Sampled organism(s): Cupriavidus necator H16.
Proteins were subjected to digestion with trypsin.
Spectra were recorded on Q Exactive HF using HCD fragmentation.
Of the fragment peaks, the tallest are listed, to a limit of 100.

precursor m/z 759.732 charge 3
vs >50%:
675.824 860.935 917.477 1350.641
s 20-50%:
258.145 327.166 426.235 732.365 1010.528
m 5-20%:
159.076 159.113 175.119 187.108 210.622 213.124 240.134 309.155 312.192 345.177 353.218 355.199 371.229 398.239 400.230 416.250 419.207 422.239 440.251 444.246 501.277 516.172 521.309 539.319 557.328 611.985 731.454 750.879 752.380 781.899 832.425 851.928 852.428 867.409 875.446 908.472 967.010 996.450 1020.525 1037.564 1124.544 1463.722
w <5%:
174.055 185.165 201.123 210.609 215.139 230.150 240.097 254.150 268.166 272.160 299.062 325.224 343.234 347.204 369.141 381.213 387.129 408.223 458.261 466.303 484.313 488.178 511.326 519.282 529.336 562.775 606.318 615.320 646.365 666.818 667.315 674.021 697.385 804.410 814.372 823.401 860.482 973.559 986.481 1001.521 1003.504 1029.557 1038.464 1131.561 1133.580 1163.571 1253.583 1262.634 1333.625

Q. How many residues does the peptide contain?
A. Peptide length = 22 residues.

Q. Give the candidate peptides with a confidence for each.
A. TGVSVLGTVLPEKEDHNTPGAR (prob. 99%)

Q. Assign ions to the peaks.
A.
175.119  y1
400.230  y4
501.277  y5
615.320  y6
752.380  y7
867.409  y8
996.450  y9
1124.544  y10
562.775  y10^2
1253.583  y11
1350.641  y12
675.824  y12^2
1463.722  y13
732.365  y13^2
781.899  y14^2
832.425  y15^2
860.935  y16^2
917.477  y17^2
967.010  y18^2
1010.528  y19^2
674.021  y19^3
159.076  b2
258.145  b3
345.177  b4
444.246  b5
557.328  b6
1333.625  y12-NH3
666.818  y12-H2O^2
667.315  y12-NH3^2
851.928  y16-H2O^2
852.428  y16-NH3^2
908.472  y17-H2O^2
1001.521  y19-H2O^2
240.134  b3-H2O
327.166  b4-H2O
426.235  b5-H2O
539.319  b6-H2O
697.385  b8-H2O
230.150  a3
416.250  a5
529.336  a6
159.113  VS-CO internal
187.108  VS internal
201.123  TV internal
254.150  LGT-H2O internal
272.160  LGT internal
355.199  PEK internal
371.229  VLGT internal